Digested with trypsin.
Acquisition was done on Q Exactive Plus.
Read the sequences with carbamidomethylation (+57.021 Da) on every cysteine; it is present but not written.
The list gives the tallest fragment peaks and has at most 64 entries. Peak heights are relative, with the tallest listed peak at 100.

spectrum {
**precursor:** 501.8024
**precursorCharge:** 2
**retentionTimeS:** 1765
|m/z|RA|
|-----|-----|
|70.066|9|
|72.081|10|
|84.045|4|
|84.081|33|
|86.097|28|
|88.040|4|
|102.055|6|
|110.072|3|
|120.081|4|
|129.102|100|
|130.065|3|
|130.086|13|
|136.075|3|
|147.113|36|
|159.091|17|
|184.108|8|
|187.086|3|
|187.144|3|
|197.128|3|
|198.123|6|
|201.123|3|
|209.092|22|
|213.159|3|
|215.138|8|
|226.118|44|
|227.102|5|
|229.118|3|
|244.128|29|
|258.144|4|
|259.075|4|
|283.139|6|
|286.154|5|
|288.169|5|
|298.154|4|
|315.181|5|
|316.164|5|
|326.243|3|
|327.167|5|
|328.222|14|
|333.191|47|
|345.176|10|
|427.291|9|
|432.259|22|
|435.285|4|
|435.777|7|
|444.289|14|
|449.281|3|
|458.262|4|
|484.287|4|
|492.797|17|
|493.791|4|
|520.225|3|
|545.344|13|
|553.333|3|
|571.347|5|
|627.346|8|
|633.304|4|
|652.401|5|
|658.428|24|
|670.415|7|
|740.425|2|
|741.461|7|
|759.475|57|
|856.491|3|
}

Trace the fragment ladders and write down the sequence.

Precursor m/z 501.8024 at 2+ works out to 1001.590 Da neutral mass.

Reading the y ions from the C-terminus, with water plus a proton (19.018) as the start:
y1 147.113: +128.095 = K
y2 333.191: +186.078 = W
y3 432.259: +99.068 = V
y4 545.344: +113.085 = L/I
y5 658.428: +113.084 = L/I
y6 759.475: +101.047 = T
What remains between the final y ion and the whole peptide (MH+)? 243.12 = tentatively D + K, or R + S, order unknown

Take a proton (1.007) as the start and read the b series from the N-terminus:
b2 244.128: +243.121 = tentatively D + K, or G + W, or R + S, order unknown
b3 345.176: +101.048 = T
b4 458.262: +113.086 = L/I
b5 571.347: +113.085 = L/I
b6 670.415: +99.068 = V
b7 856.491: +186.076 = W
What is left from the last b ion to MH+ less water: 128.10 = K

Result: [243.121 Da]TLLVWK, incomplete where a mass is shown. Read L as L or I.

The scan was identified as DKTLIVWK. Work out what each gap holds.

DK weighs 243.122, for the gap of 243.121.
Peptide mass: 1001.591 Da (calculated).

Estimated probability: 0.99
Peak identities: y1+ at 147.113; y2+ at 333.191; y3+ at 432.259; y4+ at 545.344; y5+ at 658.428; y6+ at 759.475; y7++ at 444.289; b2+ at 244.128; b3+ at 345.176; b4+ at 458.262; b5+ at 571.347; b6+ at 670.415; b7+ at 856.491; y1-H2O+ at 129.102; y1-NH3+ at 130.086; y2-H2O+ at 315.181; y2-NH3+ at 316.164; y6-H2O+ at 741.461; y7-H2O++ at 435.285; y7-NH3++ at 435.777; b2-H2O+ at 226.118; b2-NH3+ at 227.102; b3-H2O+ at 327.167; b5-H2O+ at 553.333; b6-H2O+ at 652.401; a1+ at 88.040; p-H2O++ at 492.797; int TL-CO at 187.144; int TL-H2O at 197.128; int IV at 213.159; int TL at 215.138; int VW at 286.154; int LIV at 326.243; int TLI at 328.222; int TLIV at 427.291; imm. V at 72.081; imm. K-NH3 at 84.081; imm. L/I at 86.097; imm. W at 159.091